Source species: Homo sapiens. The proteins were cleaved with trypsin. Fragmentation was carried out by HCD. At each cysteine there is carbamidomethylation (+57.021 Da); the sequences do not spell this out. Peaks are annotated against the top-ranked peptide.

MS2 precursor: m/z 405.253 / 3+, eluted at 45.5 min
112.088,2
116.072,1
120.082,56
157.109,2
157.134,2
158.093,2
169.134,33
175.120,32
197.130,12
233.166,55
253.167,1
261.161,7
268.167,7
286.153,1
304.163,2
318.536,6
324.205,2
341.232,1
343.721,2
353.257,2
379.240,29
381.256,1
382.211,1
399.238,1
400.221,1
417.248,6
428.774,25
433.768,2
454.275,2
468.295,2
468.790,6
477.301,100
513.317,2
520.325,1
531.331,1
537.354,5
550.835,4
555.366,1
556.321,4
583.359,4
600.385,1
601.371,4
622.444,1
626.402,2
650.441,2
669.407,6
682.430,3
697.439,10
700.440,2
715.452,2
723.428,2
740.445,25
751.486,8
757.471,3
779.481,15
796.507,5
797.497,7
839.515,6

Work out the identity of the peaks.
- 175.120: y1
- 304.163: y2
- 417.248: y3
- 343.721: y5²⁺
- 757.471: y6
- 379.240: y6²⁺
- 428.774: y7²⁺
- 477.301: y8²⁺
- 318.536: y8³⁺
- 550.835: y9²⁺
- 261.161: b2
- 520.325: b9²⁺
- 157.109: y1-H2O
- 158.093: y1-NH3
- 286.153: y2-H2O
- 399.238: y3-H2O
- 400.221: y3-NH3
- 556.321: y4-NH3
- 669.407: y5-NH3
- 740.445: y6-NH3
- 839.515: y7-NH3
- 468.295: y8-H2O²⁺
- 468.790: y8-NH3²⁺
- 233.166: a2
- 169.134: int. PV-CO
- 197.130: int. PV
- 268.167: int. PVA
- 341.232: int. AIR
- 537.354: int. PVAIR
- 650.441: int. PVAIRL
- 112.088: Imm-R-NH3
- 120.082: Imm-F

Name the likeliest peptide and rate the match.
LFPVAIRLER 0.99